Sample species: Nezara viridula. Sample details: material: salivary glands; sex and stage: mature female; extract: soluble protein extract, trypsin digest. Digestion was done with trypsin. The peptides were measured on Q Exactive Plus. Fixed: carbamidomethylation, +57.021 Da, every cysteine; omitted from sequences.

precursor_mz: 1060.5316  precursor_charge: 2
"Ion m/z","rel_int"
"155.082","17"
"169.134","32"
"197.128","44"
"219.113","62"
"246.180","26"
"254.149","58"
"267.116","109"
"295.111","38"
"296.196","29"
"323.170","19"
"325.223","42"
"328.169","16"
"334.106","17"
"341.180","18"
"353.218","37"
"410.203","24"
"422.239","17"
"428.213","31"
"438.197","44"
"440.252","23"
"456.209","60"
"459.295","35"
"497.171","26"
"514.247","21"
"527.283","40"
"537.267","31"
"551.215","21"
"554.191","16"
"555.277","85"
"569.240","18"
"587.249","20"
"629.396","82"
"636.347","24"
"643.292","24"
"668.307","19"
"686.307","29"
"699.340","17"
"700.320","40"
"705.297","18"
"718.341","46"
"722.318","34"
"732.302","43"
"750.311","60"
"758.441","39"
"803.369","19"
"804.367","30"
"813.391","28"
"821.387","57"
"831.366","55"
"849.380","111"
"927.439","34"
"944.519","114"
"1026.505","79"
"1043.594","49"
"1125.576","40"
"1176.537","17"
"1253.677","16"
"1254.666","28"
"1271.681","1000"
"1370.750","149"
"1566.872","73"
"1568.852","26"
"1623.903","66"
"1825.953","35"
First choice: YMN(+0.98)SGPVVPMVWEGLNVVK (98%)
Mass error: +0.2 ppm
Explained intensity: 73%
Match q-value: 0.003
Neutral mass: 2119.049 Da
Order taken from the database: Y1-M2, N3-S4, P6-V7, P9-M10, G14-L15, N16-V17, V18-K19
Peak labels:
internal GP 155.082
internal PV-CO 169.134
internal PV 197.128
y2 246.180
internal GPV 254.149
a2 267.116
b2 295.111
internal PVV 296.196
internal VPM 328.169
internal MN(+0.98)S 334.106
internal SGPV 341.180
internal GPVV 353.218
y4 459.295
b4 497.171
internal PMVW 514.247
b5 554.191
y6 629.396
y11²⁺ 636.347
internal PMVWE 643.292
a7 722.318
b7-H2O 732.302
b7 750.311
y7 758.441
a8 821.387
b8-H2O 831.366
b8 849.380
y8 944.519
y9 1043.594
b11 1176.537
y11-H2O 1253.677
y11-NH3 1254.666
y11 1271.681
y12 1370.750
y14 1566.872
y15 1623.903
y17 1825.953